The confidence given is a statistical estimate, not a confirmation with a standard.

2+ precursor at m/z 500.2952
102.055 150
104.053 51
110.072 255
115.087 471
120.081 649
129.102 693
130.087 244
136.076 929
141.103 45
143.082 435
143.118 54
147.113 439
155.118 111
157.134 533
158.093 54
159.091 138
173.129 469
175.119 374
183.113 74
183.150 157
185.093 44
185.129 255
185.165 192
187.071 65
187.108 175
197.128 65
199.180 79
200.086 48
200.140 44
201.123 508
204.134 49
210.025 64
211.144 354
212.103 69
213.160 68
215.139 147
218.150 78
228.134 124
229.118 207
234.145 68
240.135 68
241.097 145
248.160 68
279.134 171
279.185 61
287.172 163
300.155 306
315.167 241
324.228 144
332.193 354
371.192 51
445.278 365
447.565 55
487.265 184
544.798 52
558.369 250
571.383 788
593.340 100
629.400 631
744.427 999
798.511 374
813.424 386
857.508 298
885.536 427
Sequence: AALDALLNAK (prob. 99%)
Mods: none
Molecular formula: C44H78N12O14
Precursor error: -0.2 ppm
Cleavages seen: 7 of 9
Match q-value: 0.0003
Organism: Trypanosoma brucei
Order taken from the database: A5-L6
What each peak is:
102.055 150 ?
104.053 51 ?
110.072 255 ?
115.087 471 a2
120.081 649 ?
129.102 693 y1-H2O
130.087 244 y1-NH3
136.076 929 ?
141.103 45 ?
143.082 435 b2
143.118 54 ?
147.113 439 y1
155.118 111 ?
157.134 533 ?
158.093 54 ?
159.091 138 ?
173.129 469 ?
175.119 374 ?
183.113 74 ?
183.150 157 ?
185.093 44 ?
185.129 255 ?
185.165 192 ?
187.071 65 ?
187.108 175 ?
197.128 65 ?
199.180 79 ?
200.086 48 ?
200.140 44 y2-H2O
201.123 508 y2-NH3
204.134 49 ?
210.025 64 ?
211.144 354 ?
212.103 69 ?
213.160 68 ?
215.139 147 ?
218.150 78 y2
228.134 124 ?
229.118 207 ?
234.145 68 ?
240.135 68 ?
241.097 145 ?
248.160 68 ?
279.134 171 ?
279.185 61 ?
287.172 163 ?
300.155 306 internal ALD
315.167 241 y3-NH3
324.228 144 ?
332.193 354 y3
371.192 51 b4
445.278 365 y4
447.565 55 ?
487.265 184 ?
544.798 52 ?
558.369 250 ?
571.383 788 ?
593.340 100 ?
629.400 631 y6
744.427 999 y7
798.511 374 ?
813.424 386 ?
857.508 298 y8
885.536 427 ?

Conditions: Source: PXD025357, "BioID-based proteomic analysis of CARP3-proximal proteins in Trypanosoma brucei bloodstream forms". Source species: Trypanosoma brucei. Experimental condition: material: cells; time: bloodstream form. Peptides were produced with trypsin as the protease. For these measurements the instrument was Q Exactive. Peaks come from MaxQuant's processed lists, in which most multiply charged fragments are given as 1+.